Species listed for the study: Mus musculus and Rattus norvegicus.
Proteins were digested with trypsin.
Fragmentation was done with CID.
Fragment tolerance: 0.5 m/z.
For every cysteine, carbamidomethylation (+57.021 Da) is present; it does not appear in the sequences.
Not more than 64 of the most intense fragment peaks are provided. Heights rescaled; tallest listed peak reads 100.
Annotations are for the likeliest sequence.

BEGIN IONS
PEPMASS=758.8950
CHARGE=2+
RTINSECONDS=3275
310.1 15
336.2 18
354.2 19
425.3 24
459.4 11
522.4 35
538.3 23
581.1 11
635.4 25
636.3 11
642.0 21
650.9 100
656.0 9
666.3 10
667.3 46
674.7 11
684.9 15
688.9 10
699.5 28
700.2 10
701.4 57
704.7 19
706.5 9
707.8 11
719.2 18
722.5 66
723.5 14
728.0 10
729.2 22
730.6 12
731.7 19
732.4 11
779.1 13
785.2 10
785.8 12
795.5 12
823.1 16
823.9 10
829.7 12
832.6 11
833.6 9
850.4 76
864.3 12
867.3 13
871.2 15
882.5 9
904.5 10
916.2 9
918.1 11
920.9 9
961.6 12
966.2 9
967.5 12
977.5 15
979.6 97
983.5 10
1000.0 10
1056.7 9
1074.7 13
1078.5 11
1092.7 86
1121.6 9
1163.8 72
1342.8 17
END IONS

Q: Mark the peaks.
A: 522.4 = y4; 635.4 = y5; 722.5 = y6; 850.4 = y7; 979.6 = y8; 1092.7 = y9; 1163.8 = y10; 650.9 = y11^2; 701.4 = y12^2; 354.2 = b3; 425.3 = b4; 538.3 = b5; 667.3 = b6; 795.5 = b7; 882.5 = b8; 1342.8 = b12; 961.6 = y8-H2O; 336.2 = b3-H2O; 977.5 = b9-H2O; 967.5 = a9; 636.3 = y5 isotope; 723.5 = y6 isotope

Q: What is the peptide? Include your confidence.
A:
- DTHALEQSLTFVR - fairly high, 90%